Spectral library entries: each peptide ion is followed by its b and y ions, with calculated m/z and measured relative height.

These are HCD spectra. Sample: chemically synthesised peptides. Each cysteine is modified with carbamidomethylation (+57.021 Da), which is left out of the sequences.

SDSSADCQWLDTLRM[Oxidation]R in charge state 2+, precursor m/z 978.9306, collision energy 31
(1635.707,2) (b14)
(1265.474,16) (b11)
(1150.447,3) (b10)
(1037.363,6) (b9)
(877.901,100) (y14++)
(851.284,7) (b8)
(807.414,3) (y6)
(755.350,2) (y11++)
(697.837,87) (y10++)
(692.387,41) (y5)
(617.822,2) (y9++)
(322.154,3) (y2)
(203.066,1) (b2)
(175.119,12) (y1)

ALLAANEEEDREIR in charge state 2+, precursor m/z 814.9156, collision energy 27
(1454.712,33) (b13)
(1341.628,87) (b12)
(1189.544,6) (y9)
(1056.484,22) (b10)
(946.459,11) (y7)
(817.416,8) (y6)
(812.415,7) (b8)
(779.397,8) (y13++)
(722.855,16) (y12++)
(688.374,17) (y5)
(683.372,9) (b7)
(666.313,12) (y11++)
(573.347,80) (y4)
(473.733,5) (y7++)
(440.287,10) (b5)
(417.246,11) (y3)
(369.250,12) (b4)
(298.213,24) (b3)
(288.203,100) (y2)
(185.128,19) (b2)
(175.119,38) (y1)

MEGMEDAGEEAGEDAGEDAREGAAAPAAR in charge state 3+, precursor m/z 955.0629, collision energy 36
(1412.688,1) (y15)
(1302.049,2) (y27++)
(1208.018,7) (y25++)
(1143.497,11) (y24++)
(1085.983,24) (y23++)
(1050.465,30) (y22++)
(1040.560,8) (y11)
(1021.954,5) (y21++)
(957.433,19) (y20++)
(892.912,26) (y19++)
(857.393,24) (y18++)
(828.882,5) (y17++)
(813.421,15) (y9)
(764.361,15) (y16++)
(706.847,91) (y15++)
(684.379,19) (y8)
(671.329,8) (y14++)
(642.818,2) (y13++)
(578.297,14) (y12++)
(578.195,2) (b5)
(556.320,7) (y6)
(520.783,100) (y11++)
(485.283,10) (y5)
(449.152,3) (b4)
(414.246,20) (y4)
(318.112,76) (b3)
(317.193,2) (y3)
(261.090,34) (b2)
(246.156,4) (y2)
(175.119,33) (y1)

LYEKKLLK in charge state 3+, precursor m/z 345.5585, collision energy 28
(775.471,7) (b6)
(662.387,8) (b5)
(534.292,34) (b4)
(501.376,24) (y4)
(444.781,10) (b7++)
(406.197,7) (b3)
(373.281,51) (y3)
(277.155,16) (b2)
(260.197,58) (y2)
(251.192,5) (y4++)
(187.144,10) (y3++)
(147.113,100) (y1)

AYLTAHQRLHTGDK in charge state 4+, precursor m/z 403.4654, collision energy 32
(1091.570,2) (y9)
(954.512,12) (y8)
(826.453,9) (y7)
(688.873,13) (y12++)
(670.352,6) (y6)
(632.331,100) (y11++)
(581.807,58) (y10++)
(557.268,10) (y5)
(546.289,62) (y9++)
(513.939,1) (y13+++)
(477.759,19) (y8++)
(459.585,15) (y12+++)
(421.890,26) (y11+++)
(420.209,36) (y4)
(413.730,7) (y7++)
(388.207,13) (y10+++)
(364.528,24) (y9+++)
(319.161,20) (y3)
(262.140,10) (y2)
(235.108,21) (b2)
(147.113,22) (y1)